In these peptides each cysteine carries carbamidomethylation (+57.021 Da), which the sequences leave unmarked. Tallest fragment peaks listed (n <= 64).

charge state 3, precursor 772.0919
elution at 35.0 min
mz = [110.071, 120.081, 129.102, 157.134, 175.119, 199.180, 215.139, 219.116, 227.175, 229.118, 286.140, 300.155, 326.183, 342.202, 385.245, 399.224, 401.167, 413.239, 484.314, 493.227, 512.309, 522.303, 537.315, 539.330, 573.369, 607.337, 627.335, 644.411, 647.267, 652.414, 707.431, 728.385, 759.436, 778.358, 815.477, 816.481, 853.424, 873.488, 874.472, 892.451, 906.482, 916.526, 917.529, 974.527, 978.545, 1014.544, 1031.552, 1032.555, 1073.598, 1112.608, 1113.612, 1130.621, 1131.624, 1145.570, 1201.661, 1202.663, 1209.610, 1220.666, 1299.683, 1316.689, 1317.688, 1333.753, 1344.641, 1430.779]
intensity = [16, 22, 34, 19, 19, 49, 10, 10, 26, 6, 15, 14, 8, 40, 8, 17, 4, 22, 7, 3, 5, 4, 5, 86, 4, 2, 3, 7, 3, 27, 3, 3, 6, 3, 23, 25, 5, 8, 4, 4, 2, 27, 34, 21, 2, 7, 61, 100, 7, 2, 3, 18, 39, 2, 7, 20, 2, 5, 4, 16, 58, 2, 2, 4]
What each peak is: 175.119 y(1) +R, 573.369 y(5), 644.411 y(6) +A, 759.436 y(7) +D, 873.488 y(8) +N, 974.527 y(9) +T, 1073.598 y(10) +V, 1220.666 y(11) +F, 1333.753 y(12) +L, 853.424 b(7), 1202.663 y(11)-H2O, 219.116 a(2), 110.071 immonium H, 120.081 immonium F
Candidate peptides:
#1 M[Oxidation]VINHLEKLFVTNDAATILR [0.90]
Modified residues: oxidation on M1
Formula: C103H172N28O30S
Calculated monoisotopic mass: 2313.2515 Da
Explained intensity: 15%
Protein: T-complex protein 1 subunit theta (CCT8, P50990)
Order not shown by the fragments: M1-E7, A16-L19

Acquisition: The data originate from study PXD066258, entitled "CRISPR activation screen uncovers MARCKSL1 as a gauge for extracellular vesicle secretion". The sample was prepared from Homo sapiens. Proteolysis: trypsin. Fragmentation was done with HCD.